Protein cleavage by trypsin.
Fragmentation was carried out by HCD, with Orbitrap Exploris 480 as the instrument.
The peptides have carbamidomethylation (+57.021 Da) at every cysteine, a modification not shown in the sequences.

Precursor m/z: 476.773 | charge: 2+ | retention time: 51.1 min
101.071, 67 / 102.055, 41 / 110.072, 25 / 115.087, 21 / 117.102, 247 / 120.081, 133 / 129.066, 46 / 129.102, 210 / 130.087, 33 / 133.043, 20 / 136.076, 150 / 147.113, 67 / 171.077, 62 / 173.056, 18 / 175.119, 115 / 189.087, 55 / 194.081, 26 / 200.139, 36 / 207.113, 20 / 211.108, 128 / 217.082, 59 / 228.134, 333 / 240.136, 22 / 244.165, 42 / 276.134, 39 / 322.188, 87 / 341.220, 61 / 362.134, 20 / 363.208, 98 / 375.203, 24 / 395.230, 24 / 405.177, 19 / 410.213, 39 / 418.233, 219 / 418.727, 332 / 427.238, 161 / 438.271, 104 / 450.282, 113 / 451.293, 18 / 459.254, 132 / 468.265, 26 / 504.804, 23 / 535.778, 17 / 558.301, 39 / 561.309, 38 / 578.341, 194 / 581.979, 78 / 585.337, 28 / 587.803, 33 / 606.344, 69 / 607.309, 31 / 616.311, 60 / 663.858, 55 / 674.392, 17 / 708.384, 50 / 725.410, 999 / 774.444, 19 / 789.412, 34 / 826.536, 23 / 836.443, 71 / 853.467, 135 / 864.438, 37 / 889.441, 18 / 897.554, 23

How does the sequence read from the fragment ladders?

The precursor ion (m/z 476.773, charge 2+) has a neutral mass of 951.531 Da.

Here is the y series, read from the C-terminus and starting from water plus a proton (19.018):
y1 175.119: +156.101 = R
y2 322.188: +147.069 = F
y3 450.282: +128.094 = K
y4 578.341: +128.059 = Q
y5 725.410: +147.069 = F
y6 853.467: +128.057 = Q
Whole peptide (MH+) minus the last y ion: 99.07 = V

b ladder as read from the N-terminus, with a proton (1.007) as the base:
b2 228.134: +227.127 = a gap that could be A + R, or L/I + N, or Q + V
b3 375.203: +147.069 = F

Matched to VQFQKFR, 951.529 Da calc.

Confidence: 99%
Peak annotations:
- y5, 725.410
- b2, 228.134
- y6-NH3(2+), 418.727
- y4, 578.341
- y6(2+), 427.238
- y6, 853.467
- immonium F, 120.081
- b2-NH3, 211.108
- y1, 175.119
- y3, 450.282
- y5(2+), 363.208
- y2, 322.188
- y6-NH3, 836.443
- immonium Q, 101.071
- y5-NH3, 708.384
- int. QF, 276.134
- y4-NH3, 561.309
- a2, 200.139
- b3, 375.203